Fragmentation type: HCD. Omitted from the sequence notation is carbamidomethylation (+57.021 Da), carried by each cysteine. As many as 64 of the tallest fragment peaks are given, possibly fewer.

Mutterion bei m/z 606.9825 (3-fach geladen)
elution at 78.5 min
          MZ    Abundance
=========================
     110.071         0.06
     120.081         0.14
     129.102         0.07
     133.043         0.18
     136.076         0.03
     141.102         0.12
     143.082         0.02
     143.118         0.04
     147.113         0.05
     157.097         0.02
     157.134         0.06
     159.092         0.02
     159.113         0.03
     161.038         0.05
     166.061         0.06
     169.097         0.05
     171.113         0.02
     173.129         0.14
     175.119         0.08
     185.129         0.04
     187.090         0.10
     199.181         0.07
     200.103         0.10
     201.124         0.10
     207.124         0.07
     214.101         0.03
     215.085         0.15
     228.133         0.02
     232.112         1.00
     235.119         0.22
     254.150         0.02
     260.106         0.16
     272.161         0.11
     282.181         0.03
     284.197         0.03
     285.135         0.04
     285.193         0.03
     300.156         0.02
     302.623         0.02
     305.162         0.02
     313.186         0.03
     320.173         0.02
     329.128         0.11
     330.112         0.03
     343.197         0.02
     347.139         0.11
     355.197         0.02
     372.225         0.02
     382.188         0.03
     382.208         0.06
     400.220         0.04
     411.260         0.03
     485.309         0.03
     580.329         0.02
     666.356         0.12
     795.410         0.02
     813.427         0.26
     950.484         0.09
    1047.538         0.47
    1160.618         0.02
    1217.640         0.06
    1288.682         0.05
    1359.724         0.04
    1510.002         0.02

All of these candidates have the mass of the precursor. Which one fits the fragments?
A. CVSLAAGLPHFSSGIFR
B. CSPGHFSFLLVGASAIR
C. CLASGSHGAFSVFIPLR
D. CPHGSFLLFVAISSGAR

A, peptide CVSLAAGLPHFSSGIFR.

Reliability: 99%
What each peak is: Imm-H = 110.07, Imm-F = 120.08, a1 = 133.04, int(AA) = 143.08, int(GL-CO) = 143.12, int(LA-CO) = 157.13, int(GL) = 171.11, int(SL-CO) = 173.13, y1 = 175.12, int(LA) = 185.13, int(AAG) = 200.10, int(SL) = 201.12, int(PH-CO) = 207.12, a2 = 232.11, int(PH) = 235.12, int(SLA-H2O) = 254.15, b2 = 260.11, int(SLA) = 272.16, int(HF) = 285.14, y2-NH3 = 305.16, int(LAAG) = 313.19, b3-H2O = 329.13, int(SLAA) = 343.20, b3 = 347.14, int(PHF) = 382.19, y6 = 666.36, y7-H2O = 795.41, y7 = 813.43, y8 = 950.48, y9 = 1047.54, y10 = 1160.62, y11 = 1217.64, y12 = 1288.68, y13 = 1359.72